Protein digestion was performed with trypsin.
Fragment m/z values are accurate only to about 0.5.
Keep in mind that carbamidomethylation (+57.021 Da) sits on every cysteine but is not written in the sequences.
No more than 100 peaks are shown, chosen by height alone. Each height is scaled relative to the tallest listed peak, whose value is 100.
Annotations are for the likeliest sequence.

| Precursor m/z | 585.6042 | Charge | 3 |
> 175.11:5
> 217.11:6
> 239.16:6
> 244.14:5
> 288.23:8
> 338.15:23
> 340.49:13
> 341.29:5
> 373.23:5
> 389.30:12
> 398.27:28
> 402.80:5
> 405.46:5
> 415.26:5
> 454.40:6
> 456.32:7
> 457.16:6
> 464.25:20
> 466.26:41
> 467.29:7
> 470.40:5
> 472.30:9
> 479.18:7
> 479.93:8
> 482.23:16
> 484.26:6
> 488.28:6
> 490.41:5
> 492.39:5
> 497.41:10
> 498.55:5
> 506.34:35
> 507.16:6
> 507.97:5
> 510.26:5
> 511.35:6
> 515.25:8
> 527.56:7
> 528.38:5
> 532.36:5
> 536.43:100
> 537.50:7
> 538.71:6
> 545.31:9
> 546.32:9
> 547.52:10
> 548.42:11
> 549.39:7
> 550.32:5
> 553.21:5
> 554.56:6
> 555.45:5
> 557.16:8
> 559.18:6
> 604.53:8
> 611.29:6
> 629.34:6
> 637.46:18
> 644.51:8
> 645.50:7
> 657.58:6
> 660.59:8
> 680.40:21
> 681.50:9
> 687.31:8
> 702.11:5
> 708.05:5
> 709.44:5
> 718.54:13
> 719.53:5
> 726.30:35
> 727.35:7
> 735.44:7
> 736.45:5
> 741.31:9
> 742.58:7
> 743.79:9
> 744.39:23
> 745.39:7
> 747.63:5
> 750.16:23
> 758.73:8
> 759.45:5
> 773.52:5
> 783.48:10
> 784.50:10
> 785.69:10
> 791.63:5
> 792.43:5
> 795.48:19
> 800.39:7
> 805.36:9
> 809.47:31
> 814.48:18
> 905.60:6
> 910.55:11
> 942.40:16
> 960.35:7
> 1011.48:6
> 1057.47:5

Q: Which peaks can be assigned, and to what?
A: 175.11 y(1), 239.16 b(2), 338.15 y(2), 398.27 y(6)^2, 464.25 b(4)-H2O, 466.26 y(3), 467.29 y(3) iso1, 482.23 b(4), 497.41 y(8)-H2O^2, 506.34 y(8)^2, 611.29 b(5)-H2O, 629.34 b(5), 637.46 y(10)^2, 680.40 y(5), 681.50 y(5) iso1, 709.44 b(12)^2, 726.30 b(6)-H2O, 744.39 b(6), 745.39 b(6) iso1, 758.73 y(12)^2, 795.48 y(6), 809.47 y(13)^2, 910.55 y(7), 942.40 b(8)-H2O, 960.35 b(8), 1011.48 y(8)

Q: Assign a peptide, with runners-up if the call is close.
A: HTQDFDTDDTLKYR
Reliability: 99%

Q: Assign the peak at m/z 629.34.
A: The m/z 629.34 peak is b(5), meaning the first 5 residues (HTQDF), charge 1+.

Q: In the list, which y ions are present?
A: y1, y2, y3, y5, y6, y7, y8, y10, y12 and y13.

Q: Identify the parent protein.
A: Ras-specific guanine nucleotide-releasing factor 1 (Rasgrf1, P27671, Mus musculus), residues 954 to 967.